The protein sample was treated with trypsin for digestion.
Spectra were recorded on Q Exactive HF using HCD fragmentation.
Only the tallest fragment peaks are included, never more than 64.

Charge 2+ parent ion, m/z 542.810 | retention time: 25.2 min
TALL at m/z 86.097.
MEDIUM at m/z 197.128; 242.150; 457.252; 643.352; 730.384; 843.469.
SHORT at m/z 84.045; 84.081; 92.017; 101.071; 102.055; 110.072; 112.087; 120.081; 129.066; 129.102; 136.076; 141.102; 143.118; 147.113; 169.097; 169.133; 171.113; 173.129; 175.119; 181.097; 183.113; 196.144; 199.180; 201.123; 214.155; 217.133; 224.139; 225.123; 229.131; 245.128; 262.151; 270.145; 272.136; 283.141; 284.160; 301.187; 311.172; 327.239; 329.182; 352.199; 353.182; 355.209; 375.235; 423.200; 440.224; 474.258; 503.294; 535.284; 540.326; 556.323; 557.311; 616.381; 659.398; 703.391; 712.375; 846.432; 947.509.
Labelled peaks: {"175.119": "y(1) +R", "457.252": "y(4) +PAN", "556.323": "y(5) +V", "643.352": "y(6) +S", "730.384": "y(7) +S", "843.469": "y(8) +L", "129.066": "b(2) +AG", "242.150": "b(3) +I", "272.136": "y(2)-17", "440.224": "y(4)-17", "712.375": "y(7)-18", "224.139": "b(3)-18", "101.071": "a(2)", "214.155": "a(3)", "141.102": "PA-28 internal", "143.118": "GI-28 internal", "169.097": "PA internal", "169.133": "VP-28 internal", "171.113": "GI internal", "173.129": "LS-28 internal", "183.113": "LS-18 internal", "197.128": "VP internal", "201.123": "LS internal", "283.141": "PAN internal", "284.160": "SVP internal", "86.097": "L/I immonium", "112.087": "R-17 immonium"}
Best hit: AGILSSVPANR, probability 99%
Modified residues: none
Explained intensity: 71%
Bonds covered: 7 of 10
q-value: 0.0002
Stretches of unproven order: A1-G2, P8-N10